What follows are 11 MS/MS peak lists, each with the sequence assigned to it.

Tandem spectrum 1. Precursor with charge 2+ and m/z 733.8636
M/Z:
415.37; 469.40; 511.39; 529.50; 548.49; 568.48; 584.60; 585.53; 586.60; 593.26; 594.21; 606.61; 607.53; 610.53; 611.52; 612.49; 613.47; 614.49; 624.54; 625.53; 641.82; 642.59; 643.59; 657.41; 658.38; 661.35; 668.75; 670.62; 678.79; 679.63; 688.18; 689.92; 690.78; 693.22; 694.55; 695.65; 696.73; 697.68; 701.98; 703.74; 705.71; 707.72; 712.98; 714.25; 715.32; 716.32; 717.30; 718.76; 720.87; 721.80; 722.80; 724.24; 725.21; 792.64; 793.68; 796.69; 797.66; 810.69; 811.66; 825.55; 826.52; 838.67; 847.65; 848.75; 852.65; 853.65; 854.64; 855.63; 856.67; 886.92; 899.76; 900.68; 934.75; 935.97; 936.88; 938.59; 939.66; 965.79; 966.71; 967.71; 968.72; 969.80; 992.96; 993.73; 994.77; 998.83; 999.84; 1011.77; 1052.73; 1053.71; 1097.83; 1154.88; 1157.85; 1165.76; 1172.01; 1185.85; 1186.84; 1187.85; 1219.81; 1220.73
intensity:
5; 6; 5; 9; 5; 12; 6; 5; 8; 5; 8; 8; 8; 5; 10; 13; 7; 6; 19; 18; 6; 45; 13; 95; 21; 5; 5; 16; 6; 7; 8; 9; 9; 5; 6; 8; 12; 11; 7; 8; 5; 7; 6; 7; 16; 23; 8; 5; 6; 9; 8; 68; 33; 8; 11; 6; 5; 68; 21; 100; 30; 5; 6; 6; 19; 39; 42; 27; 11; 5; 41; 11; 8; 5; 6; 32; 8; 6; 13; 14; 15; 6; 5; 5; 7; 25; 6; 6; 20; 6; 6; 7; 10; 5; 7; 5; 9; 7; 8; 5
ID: TTVINLPAPSYSM(+15.99)G (prob. 99%)
Mods: oxidation on M13
Elemental formula: C64H103N15O22S
Theoretical neutral mass: 1465.7123 Da
Backbone bonds with an ion: 7 of 13
Protein: NADP-dependent glyceraldehyde-3-phosphate dehydrogenase (SELMODRAFT_270375, D8QWI7)
Order not fixed by the main ion series: T1-V3, P7-A8, P9-S10, S12-G14
Peak assignments: {"415.37": "b4", "511.39": "b5-H2O", "529.50": "b5", "624.54": "b6-H2O", "642.59": "b6", "643.59": "b6 iso1", "657.41": "y6", "658.38": "y6 iso1", "792.64": "b8-H2O", "793.68": "b8-NH3", "810.69": "b8", "811.66": "b8 iso1", "825.55": "y8", "826.52": "y8 iso1", "938.59": "y9", "939.66": "y9 iso1", "966.71": "a10", "994.77": "b10", "1052.73": "y10", "1053.71": "y10 iso1", "1157.85": "b11", "1165.76": "y11"}

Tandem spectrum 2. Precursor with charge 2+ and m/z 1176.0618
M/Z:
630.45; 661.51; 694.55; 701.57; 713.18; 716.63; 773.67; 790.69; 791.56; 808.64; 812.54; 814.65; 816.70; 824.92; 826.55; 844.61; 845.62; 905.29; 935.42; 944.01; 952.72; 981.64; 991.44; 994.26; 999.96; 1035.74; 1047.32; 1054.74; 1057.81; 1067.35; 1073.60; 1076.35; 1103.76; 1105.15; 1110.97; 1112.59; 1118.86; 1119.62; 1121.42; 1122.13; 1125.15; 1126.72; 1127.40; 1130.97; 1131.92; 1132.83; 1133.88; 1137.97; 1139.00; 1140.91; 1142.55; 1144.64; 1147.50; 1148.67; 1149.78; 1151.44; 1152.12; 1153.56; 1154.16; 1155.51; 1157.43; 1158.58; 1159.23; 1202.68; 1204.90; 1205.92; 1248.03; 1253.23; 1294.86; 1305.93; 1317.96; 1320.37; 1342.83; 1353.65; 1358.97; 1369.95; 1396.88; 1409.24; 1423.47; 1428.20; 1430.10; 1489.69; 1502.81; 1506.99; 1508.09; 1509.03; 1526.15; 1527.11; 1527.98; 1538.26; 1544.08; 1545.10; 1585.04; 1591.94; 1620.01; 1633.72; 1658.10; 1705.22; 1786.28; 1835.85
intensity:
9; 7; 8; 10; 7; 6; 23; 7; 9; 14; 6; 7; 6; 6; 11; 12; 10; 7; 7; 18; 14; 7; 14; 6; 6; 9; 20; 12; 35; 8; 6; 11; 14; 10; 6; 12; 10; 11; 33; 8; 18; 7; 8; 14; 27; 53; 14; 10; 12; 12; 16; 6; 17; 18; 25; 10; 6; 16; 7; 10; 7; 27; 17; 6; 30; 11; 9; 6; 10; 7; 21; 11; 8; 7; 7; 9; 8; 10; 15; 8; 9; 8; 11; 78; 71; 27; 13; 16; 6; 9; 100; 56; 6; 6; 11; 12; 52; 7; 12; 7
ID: AETYTQNPELFNELANGQSPK (prob. 99%)
Mods: none
Elemental formula: C102H155N27O37
Theoretical neutral mass: 2350.1077 Da
Backbone bonds with an ion: 10 of 20
Protein: Carbonic anhydrase (SELMODRAFT_95906, D8RL10)
Order not fixed by the main ion series: T3-Q6, P8-E9, N12-E13, N16-K21
Peak assignments: {"630.45": "y6", "694.55": "b6", "701.57": "y7", "790.69": "b7-H2O", "791.56": "b7-NH3", "808.64": "b7", "814.65": "y8", "1057.81": "y10", "1076.35": "y19++", "1140.91": "y20++", "1204.90": "y11", "1205.92": "y11 iso1", "1294.86": "b11", "1317.96": "y12", "1544.08": "y14", "1545.10": "y14 iso1", "1658.10": "y15"}

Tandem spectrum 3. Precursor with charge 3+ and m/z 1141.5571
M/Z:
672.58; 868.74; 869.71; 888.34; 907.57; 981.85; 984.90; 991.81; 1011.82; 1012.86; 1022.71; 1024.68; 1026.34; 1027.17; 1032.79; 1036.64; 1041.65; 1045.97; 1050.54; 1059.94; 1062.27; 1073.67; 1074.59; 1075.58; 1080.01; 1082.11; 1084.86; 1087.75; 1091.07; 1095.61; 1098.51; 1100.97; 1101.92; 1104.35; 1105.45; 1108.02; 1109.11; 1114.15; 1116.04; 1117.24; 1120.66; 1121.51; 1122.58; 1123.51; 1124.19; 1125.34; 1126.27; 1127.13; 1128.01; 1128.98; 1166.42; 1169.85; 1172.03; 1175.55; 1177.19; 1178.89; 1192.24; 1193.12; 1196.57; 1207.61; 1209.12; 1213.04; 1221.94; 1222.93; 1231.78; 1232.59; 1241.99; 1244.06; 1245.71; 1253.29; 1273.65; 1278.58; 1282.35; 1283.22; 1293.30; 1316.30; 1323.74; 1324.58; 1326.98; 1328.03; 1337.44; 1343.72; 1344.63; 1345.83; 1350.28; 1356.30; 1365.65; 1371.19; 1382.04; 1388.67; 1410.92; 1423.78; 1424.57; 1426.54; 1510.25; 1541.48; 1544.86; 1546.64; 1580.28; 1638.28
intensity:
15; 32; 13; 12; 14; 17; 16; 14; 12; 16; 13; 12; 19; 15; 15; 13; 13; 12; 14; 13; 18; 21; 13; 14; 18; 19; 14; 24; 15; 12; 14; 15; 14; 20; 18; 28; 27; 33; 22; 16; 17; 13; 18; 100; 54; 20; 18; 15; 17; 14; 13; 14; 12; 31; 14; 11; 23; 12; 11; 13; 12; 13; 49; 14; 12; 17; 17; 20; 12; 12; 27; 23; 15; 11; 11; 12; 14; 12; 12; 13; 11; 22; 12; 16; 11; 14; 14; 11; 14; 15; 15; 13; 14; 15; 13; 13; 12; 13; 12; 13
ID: YMSAVEAMEYGLIDGVIDQENIIPVPAMPEK (prob. 90%)
Mods: none
Elemental formula: C152H240N34O49S3
Theoretical neutral mass: 3421.6496 Da
Backbone bonds with an ion: 5 of 30
Protein: ATP-dependent Clp protease proteolytic subunit (SELMODRAFT_233821, D8SEU7)
Order not fixed by the main ion series: Y1-Y10, L12-E20, N21-I22, P24-K31
Peak assignments: {"868.74": "y8", "869.71": "y8 iso1", "1108.02": "b20++", "1124.19": "y21++", "1175.55": "b10", "1221.94": "b22++", "1232.59": "b11"}

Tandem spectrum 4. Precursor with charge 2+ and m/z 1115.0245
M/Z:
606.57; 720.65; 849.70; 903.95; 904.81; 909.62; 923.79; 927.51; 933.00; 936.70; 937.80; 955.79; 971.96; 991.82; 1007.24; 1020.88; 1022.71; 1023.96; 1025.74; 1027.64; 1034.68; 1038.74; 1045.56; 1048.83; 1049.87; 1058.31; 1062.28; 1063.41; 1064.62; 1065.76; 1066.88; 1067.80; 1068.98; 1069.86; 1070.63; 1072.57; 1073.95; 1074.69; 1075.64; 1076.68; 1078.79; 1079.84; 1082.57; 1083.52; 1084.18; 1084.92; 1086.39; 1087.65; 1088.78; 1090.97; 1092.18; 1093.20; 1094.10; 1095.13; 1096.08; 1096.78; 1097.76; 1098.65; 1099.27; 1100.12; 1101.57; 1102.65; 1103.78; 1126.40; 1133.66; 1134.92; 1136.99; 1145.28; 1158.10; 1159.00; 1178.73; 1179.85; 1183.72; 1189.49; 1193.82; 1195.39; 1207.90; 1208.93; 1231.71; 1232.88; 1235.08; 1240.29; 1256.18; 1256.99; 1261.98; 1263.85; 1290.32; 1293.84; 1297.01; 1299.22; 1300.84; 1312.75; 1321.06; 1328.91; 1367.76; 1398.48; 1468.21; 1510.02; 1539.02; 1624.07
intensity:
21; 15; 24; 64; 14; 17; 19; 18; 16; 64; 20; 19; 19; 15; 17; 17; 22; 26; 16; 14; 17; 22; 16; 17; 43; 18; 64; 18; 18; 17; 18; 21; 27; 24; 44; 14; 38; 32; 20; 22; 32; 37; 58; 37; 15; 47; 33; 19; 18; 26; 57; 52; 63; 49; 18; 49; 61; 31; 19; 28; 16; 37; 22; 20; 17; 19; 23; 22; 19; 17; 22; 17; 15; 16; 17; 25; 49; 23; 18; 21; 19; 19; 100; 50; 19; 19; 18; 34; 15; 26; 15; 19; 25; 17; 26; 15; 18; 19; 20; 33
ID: VFEGEEAM(+15.99)LSALSENPQSFK (prob. 90%)
Mods: oxidation on M8
Elemental formula: C97H149N23O35S
Theoretical neutral mass: 2228.0307 Da
Backbone bonds with an ion: 8 of 19
Order not fixed by the main ion series: V1-E6, A7-M8, S10-A11, P16-K20
Peak assignments: {"606.57": "y5", "720.65": "y6", "849.70": "y7", "909.62": "b8", "936.70": "y8", "937.80": "y8 iso1", "1022.71": "b9", "1049.87": "y9", "1207.90": "y11", "1208.93": "y11 iso1", "1293.84": "b12", "1321.06": "y12", "1510.02": "b14", "1539.02": "y14", "1624.07": "b15"}

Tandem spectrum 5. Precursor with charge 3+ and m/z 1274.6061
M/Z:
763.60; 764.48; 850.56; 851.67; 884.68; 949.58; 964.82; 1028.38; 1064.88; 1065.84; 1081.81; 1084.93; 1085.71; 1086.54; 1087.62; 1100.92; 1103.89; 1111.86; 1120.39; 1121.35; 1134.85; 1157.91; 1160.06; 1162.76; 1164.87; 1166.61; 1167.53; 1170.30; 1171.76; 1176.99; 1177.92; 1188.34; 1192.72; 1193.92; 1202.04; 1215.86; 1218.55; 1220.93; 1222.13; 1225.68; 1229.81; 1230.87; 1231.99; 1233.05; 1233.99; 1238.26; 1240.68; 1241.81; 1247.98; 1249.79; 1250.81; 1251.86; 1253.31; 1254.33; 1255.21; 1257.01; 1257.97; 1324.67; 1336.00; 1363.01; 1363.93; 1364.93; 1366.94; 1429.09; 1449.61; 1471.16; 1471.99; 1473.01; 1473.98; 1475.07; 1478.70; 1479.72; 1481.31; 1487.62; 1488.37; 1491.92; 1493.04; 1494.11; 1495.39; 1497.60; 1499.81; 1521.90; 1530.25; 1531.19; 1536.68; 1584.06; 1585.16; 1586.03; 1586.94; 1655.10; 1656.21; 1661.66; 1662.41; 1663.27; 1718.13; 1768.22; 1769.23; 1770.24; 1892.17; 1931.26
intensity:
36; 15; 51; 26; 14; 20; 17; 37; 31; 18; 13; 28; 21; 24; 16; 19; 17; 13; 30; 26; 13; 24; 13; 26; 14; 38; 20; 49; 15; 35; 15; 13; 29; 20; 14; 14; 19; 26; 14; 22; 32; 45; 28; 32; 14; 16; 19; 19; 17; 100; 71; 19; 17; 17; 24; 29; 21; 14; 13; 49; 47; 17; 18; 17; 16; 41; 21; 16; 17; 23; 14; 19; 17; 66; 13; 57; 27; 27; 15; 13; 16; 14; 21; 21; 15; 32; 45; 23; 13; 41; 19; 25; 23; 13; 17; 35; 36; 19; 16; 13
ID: DKSPYFQSFEQIIALYDDGIELGQDVSSTNANEK (prob. 99%)
Mods: none
Elemental formula: C168H253N41O61
Theoretical neutral mass: 3820.7956 Da
Backbone bonds with an ion: 14 of 33
Order not fixed by the main ion series: D1-E10, Q11-I12, D17-I20, S28-K34
Peak assignments: {"763.60": "y7", "764.48": "y7 iso1", "850.56": "y8", "851.67": "y8 iso1", "884.68": "b15++", "949.58": "y9", "1028.38": "y19++", "1064.88": "y10", "1065.84": "y10 iso1", "1084.93": "y20++", "1100.92": "b9 or b19-H2O++", "1120.39": "y21++", "1176.99": "y22++", "1192.72": "y11", "1193.92": "y11 iso1", "1229.81": "b10", "1230.87": "b21++", "1249.79": "y12", "1250.81": "y12 iso1", "1363.01": "y13", "1363.93": "y13 iso1", "1471.16": "b12", "1471.99": "b12 iso1", "1473.98": "y14-H2O", "1491.92": "y14", "1493.04": "y14 iso1", "1584.06": "b13", "1655.10": "b14", "1656.21": "b14 iso1", "1768.22": "b15", "1769.23": "b15 iso1", "1892.17": "y18", "1931.26": "b16"}

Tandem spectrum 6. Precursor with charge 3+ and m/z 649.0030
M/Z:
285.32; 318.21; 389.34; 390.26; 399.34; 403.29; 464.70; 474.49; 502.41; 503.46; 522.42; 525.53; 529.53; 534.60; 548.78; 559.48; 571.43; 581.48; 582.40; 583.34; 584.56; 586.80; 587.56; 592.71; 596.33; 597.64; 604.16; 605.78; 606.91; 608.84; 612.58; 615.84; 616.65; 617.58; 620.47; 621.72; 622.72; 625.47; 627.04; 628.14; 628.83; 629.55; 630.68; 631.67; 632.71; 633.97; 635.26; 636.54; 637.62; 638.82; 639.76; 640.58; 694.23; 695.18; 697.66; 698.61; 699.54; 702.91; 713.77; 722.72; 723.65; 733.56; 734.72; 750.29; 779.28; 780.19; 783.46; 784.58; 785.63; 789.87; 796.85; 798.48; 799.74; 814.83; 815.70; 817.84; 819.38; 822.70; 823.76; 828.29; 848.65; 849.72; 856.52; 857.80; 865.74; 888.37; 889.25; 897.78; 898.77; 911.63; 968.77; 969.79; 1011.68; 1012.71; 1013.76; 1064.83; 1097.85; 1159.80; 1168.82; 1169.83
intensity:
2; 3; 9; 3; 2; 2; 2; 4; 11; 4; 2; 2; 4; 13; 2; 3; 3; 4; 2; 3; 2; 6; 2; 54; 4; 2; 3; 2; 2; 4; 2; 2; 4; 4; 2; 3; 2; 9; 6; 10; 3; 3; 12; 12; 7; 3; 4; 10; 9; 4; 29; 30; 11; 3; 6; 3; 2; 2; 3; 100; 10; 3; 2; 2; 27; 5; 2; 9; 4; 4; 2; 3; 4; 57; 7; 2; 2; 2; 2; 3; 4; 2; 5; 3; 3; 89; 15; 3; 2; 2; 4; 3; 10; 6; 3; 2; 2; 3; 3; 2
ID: AVM(+15.99)AIGVDDEPSKEVLQK (prob. 95%)
Mods: oxidation on M3
Elemental formula: C83H141N21O30S
Theoretical neutral mass: 1943.9874 Da
Backbone bonds with an ion: 5 of 17
Order not fixed by the main ion series: V2-M3, V7-K18
Peak assignments: {"318.21": "b3", "389.34": "b4", "390.26": "b4 iso1", "502.41": "b5", "503.46": "b5 iso1", "559.48": "b6", "592.71": "y16+++ or b12-H2O++", "625.47": "y17+++", "640.58": "b7-H2O", "694.23": "y12++", "722.72": "y13++", "779.28": "y14++", "814.83": "y15++", "888.37": "y16++ or b9"}

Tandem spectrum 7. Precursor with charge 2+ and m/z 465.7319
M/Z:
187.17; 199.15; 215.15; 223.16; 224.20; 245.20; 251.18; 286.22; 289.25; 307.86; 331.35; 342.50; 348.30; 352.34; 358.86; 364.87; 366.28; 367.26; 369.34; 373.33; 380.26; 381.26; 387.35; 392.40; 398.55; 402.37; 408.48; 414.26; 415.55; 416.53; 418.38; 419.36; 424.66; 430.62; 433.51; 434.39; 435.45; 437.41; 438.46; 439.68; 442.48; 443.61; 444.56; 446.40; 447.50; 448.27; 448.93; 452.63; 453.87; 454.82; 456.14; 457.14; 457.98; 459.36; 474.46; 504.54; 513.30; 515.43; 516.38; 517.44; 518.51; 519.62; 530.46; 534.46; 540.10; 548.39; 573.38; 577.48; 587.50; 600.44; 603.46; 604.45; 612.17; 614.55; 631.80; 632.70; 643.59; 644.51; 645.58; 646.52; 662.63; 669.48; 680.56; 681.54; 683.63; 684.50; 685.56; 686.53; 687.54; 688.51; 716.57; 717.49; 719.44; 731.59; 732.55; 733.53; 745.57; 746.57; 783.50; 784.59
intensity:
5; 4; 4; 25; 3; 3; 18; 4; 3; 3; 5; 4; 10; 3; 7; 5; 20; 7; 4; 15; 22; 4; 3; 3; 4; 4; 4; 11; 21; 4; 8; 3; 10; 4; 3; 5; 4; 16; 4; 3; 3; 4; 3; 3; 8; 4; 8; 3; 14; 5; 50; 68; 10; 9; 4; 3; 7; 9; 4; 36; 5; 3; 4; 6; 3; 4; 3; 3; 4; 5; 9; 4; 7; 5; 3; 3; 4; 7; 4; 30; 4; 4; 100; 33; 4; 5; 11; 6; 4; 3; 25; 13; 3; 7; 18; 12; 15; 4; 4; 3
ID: SYYVSSPK (prob. 99%)
Mods: none
Elemental formula: C43H63N9O14
Theoretical neutral mass: 929.4494 Da
Backbone bonds with an ion: 4 of 7
Order not fixed by the main ion series: S1-Y2, S6-K8
Peak assignments: {"223.16": "a2", "251.18": "b2", "331.35": "y3", "414.26": "b3", "418.38": "y4", "419.36": "y4 iso1", "457.14": "p-H2O++", "513.30": "b4", "517.44": "y5", "518.51": "y5 iso1", "600.44": "b5", "680.56": "y6", "681.54": "y6 iso1"}

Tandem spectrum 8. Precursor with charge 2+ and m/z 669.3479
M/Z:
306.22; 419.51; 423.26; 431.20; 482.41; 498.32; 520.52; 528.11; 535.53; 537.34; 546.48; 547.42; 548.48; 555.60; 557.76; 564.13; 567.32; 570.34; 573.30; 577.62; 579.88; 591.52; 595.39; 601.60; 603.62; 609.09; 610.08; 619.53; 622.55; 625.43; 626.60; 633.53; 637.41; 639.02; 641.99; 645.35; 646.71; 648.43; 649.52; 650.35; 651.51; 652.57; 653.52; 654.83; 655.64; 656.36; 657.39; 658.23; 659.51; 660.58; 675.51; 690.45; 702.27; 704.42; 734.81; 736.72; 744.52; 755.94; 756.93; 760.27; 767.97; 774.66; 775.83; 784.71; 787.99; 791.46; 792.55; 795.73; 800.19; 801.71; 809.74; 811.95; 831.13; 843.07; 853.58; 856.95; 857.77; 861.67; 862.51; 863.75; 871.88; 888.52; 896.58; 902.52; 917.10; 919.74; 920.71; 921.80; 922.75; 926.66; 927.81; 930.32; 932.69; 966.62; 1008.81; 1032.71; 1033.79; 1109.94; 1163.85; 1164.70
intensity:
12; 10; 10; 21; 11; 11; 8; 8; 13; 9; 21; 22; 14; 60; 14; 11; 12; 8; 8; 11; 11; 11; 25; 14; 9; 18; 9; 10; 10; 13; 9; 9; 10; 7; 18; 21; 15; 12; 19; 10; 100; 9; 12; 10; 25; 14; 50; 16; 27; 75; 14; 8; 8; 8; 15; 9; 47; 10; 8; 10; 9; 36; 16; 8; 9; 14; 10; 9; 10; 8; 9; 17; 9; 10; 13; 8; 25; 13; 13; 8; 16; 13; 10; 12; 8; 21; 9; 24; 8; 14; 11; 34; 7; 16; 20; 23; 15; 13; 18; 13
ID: DITSFVQQLMR (prob. 99%)
Mods: none
Elemental formula: C58H96N16O18S
Theoretical neutral mass: 1336.6809 Da
Backbone bonds with an ion: 8 of 10
Order not fixed by the main ion series: D1-I2
Peak assignments: {"419.51": "y3", "546.48": "b5-H2O", "555.60": "y9++", "660.58": "p-H2O++", "675.51": "y5", "774.66": "y6", "775.83": "y6 iso1", "919.74": "b8", "920.71": "b8 iso1", "921.80": "y7", "922.75": "y7 iso1", "1008.81": "y8", "1032.71": "b9", "1033.79": "b9 iso1", "1109.94": "y9", "1163.85": "b10", "1164.70": "b10 iso1"}

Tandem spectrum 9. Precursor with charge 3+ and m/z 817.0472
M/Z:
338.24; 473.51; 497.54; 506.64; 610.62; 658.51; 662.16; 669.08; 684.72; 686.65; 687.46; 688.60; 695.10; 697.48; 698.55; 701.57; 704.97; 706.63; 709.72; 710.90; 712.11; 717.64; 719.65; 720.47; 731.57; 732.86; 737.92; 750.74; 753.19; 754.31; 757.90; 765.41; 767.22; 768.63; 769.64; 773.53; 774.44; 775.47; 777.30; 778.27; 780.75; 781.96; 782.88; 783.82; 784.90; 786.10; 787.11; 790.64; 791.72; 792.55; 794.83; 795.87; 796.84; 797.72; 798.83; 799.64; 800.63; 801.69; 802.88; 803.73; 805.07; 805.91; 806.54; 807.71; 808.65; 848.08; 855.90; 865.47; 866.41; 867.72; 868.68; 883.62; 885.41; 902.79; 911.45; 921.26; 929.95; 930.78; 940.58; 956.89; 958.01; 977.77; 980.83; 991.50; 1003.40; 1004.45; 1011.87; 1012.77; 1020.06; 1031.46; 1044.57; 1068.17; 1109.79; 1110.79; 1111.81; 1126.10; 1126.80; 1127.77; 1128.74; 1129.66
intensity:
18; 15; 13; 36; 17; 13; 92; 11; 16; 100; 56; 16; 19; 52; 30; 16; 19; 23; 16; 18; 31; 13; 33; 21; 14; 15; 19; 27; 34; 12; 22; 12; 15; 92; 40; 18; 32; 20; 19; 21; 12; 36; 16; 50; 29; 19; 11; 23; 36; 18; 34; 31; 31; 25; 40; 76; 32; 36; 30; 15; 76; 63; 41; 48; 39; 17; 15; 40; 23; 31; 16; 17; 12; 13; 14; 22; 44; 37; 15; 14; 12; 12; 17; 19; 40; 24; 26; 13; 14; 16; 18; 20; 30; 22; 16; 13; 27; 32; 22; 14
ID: EADEFEYKDPVDGSVASHQGIR (prob. 99%)
Mods: none
Elemental formula: C105H157N29O39
Theoretical neutral mass: 2448.1193 Da
Backbone bonds with an ion: 6 of 21
Order not fixed by the main ion series: E1-E4, E6-Y7, K8-S14, S17-R22
Peak assignments: {"662.16": "y13++ or b11++", "697.48": "y6", "698.55": "y6 iso1", "719.65": "y14++ or b12++", "768.63": "y7", "769.64": "y7 iso1", "783.82": "y15++", "791.72": "b14++", "867.72": "y8", "868.68": "y8 iso1", "929.95": "y17++", "1003.40": "y18++"}

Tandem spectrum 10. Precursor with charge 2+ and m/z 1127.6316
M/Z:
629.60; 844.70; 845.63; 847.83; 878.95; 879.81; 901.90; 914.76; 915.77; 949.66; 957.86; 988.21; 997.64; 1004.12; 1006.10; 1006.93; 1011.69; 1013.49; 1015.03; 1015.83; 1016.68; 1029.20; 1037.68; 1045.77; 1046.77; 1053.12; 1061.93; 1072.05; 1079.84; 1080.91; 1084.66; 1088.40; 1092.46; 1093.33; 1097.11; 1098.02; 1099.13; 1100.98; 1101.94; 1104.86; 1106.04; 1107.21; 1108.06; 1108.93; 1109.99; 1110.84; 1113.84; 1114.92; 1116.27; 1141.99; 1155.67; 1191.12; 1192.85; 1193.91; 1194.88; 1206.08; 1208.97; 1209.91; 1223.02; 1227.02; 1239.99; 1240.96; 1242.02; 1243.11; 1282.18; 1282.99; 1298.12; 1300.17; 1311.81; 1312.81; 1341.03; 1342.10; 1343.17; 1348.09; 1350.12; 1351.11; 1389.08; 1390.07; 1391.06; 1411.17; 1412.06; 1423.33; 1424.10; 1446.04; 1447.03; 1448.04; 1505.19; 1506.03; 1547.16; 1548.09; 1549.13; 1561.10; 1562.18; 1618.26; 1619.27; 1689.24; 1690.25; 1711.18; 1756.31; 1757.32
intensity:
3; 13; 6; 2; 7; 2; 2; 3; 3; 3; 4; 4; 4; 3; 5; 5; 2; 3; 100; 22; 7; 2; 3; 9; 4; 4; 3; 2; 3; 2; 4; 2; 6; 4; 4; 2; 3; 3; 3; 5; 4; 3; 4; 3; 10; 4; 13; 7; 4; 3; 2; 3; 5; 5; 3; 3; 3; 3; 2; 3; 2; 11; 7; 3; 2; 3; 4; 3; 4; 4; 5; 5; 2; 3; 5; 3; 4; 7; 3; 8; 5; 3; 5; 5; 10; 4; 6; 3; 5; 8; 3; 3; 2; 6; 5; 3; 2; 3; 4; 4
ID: LIPELAGGYNIVGLSQGNLIGR (prob. 99%)
Mods: none
Elemental formula: C101H168N28O30
Theoretical neutral mass: 2253.2481 Da
Backbone bonds with an ion: 10 of 21
Order not fixed by the main ion series: P3-L5, A6-G7, G8-Y9, S15-Q16, G17-R22
Peak assignments: {"629.60": "y6", "844.70": "y8", "845.63": "y8 iso1", "914.76": "b9", "957.86": "y9", "1011.69": "b10-NH3", "1015.03": "y20++", "1113.84": "y11", "1114.92": "y11 iso1", "1141.99": "b11", "1208.97": "y12-H2O", "1227.02": "y12", "1240.96": "b12", "1242.02": "b12 iso1", "1341.03": "y13", "1342.10": "y13 iso1", "1411.17": "b14", "1412.06": "b14 iso1", "1561.10": "y15", "1562.18": "y15 iso1", "1689.24": "y17", "1690.25": "y17 iso1"}

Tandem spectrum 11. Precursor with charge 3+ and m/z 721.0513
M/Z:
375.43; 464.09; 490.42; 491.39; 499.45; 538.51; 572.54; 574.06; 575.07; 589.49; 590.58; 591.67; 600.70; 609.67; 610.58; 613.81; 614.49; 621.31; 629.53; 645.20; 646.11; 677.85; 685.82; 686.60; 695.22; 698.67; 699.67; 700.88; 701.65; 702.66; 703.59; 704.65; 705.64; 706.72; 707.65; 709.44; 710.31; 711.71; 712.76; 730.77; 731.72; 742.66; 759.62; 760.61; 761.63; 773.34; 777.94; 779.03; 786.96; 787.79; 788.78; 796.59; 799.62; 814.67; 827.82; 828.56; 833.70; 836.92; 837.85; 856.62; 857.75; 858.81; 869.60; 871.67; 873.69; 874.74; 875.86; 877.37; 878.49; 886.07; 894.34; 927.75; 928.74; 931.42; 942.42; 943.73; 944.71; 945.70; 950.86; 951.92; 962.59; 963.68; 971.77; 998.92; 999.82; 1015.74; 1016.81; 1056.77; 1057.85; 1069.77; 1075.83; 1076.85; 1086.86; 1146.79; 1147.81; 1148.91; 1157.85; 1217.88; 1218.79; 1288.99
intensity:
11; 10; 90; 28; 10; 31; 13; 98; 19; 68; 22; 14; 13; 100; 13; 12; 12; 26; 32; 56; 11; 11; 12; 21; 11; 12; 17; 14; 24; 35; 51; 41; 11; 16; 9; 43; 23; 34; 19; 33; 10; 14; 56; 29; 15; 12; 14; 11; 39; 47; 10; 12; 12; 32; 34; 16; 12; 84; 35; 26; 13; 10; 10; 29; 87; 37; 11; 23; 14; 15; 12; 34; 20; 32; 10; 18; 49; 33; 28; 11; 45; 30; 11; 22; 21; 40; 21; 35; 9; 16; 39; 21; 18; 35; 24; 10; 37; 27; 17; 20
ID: YGGLVTIEEIAAANGIVDLDK (prob. 99%)
Mods: none
Elemental formula: C96H157N23O33
Theoretical neutral mass: 2160.1314 Da
Backbone bonds with an ion: 12 of 20
Protein: LysM domain-containing protein (SELMODRAFT_45167, D8TAJ5)
Order not fixed by the main ion series: Y1-L4, V5-E8, V17-D18, D20-K21
Peak assignments: {"375.43": "y3", "490.42": "y4 or b5", "538.51": "b10++", "574.06": "b11++", "589.49": "y5", "590.58": "y5 iso1", "600.70": "y12++ or b12-H2O++", "609.67": "b12++", "645.20": "b13++", "686.60": "b7-H2O", "702.66": "y6", "730.77": "b15++", "759.62": "y7", "760.61": "y7 iso1", "786.96": "b16++", "827.82": "b17-H2O++ or y16-H2O++", "833.70": "b8", "836.92": "y16++ or b17++", "856.62": "y8-NH3", "857.75": "y8-NH3 iso1", "873.69": "y8", "874.74": "y8 iso1", "886.07": "y17++", "894.34": "b18++", "944.71": "y9", "945.70": "y9 iso1", "950.86": "b19++", "962.59": "b9", "963.68": "b9 iso1", "1015.74": "y10", "1016.81": "y10 iso1", "1075.83": "b10", "1076.85": "b10 iso1", "1146.79": "b11", "1147.81": "b11 iso1", "1217.88": "b12", "1218.79": "b12 iso1"}

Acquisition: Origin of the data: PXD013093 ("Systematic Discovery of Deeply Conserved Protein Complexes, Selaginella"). The sample analysed here came from Selaginella moellendorffii. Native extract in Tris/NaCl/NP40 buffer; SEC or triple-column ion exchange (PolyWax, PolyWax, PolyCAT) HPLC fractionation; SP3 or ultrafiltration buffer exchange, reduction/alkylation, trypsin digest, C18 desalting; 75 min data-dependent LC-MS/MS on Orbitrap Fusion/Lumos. Cleaved with trypsin. Which instrument? Orbitrap Fusion Lumos. Expect fragment mass errors of up to 0.5 m/z.